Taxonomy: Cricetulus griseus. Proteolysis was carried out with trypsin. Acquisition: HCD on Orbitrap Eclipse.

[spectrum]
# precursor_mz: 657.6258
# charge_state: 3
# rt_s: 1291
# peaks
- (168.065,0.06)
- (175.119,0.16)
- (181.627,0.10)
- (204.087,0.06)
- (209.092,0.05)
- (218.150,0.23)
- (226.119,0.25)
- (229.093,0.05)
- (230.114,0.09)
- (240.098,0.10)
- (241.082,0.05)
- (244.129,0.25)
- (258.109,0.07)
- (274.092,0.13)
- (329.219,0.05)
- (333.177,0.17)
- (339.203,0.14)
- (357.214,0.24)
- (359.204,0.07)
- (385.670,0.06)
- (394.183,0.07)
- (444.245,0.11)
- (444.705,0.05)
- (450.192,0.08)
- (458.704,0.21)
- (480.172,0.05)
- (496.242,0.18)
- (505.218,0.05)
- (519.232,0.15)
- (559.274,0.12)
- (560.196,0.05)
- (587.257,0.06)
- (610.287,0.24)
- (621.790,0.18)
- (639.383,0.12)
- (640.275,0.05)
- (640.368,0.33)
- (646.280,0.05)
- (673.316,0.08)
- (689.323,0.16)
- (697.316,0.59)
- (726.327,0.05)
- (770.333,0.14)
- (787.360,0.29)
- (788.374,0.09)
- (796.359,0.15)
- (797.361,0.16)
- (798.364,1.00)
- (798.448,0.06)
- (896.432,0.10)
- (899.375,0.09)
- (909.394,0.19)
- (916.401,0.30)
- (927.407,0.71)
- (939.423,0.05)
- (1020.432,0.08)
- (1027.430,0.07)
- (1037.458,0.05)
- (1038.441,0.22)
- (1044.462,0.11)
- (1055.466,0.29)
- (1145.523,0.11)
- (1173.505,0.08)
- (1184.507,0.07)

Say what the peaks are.
- y2, 218.150
- y3, 333.177
- y4, 496.242
- y5, 610.287
- y6, 697.316
- y7, 798.364
- y8, 927.407
- y9, 1055.466
- y10, 1184.507
- b2, 244.129
- b3, 357.214
- b4, 444.245
- b5, 559.274
- b6, 673.316
- b7, 787.360
- b7++, 394.183
- b8, 916.401
- b8++, 458.704
- b9, 1044.462
- b10, 1173.505
- b10++, 587.257
- y8-H2O, 909.394
- y9-H2O, 1037.458
- y9-NH3, 1038.441
- y9-H2O++, 519.232
- b2-H2O, 226.119
- b3-H2O, 339.203
- b7-NH3, 770.333
- b7-NH3++, 385.670
- b8-NH3, 899.375
- b8-NH3++, 450.192
- b9-NH3, 1027.430
- a3, 329.219
- int NN, 229.093
- int EQ-CO, 230.114
- int EQ-H2O, 240.098
- int EQ, 258.109
- int SNYD, 480.172

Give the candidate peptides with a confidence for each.
DKISDNNEQETSNYDAK
Assignment confidence: firm, 99%